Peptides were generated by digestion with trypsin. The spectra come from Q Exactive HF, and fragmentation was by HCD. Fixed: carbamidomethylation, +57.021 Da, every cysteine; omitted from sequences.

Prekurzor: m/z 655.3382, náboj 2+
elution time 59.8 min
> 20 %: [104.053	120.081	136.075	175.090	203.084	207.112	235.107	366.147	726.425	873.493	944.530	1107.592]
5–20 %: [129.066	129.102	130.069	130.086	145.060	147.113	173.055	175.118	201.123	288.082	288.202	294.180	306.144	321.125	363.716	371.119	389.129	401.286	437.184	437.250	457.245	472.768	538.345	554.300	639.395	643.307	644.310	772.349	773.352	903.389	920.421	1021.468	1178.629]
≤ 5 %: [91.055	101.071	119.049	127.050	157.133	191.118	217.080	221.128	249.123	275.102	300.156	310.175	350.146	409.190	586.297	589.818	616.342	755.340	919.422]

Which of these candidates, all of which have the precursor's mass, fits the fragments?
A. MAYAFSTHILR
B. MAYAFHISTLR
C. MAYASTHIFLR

Best fit: A
How many b and y ions match? 18 for A, 15 for B and 13 for C.

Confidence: confident, 99%
Fragment assignments:
104.053  immonium M
120.081  immonium F
136.075  immonium Y
175.090  a2
175.118  y1
203.084  b2
207.112  internal-AY-CO
235.107  internal-AY
288.202  y2
306.144  internal-AYA
363.716  y6++
366.147  b3
401.286  y3
409.190  a4
437.184  b4
437.250  y7++
472.768  y8++
538.345  y4
554.300  y9++
589.818  y10++
639.395  y5
726.425  y6
873.493  y7
944.530  y8
1107.592  y9
1178.629  y10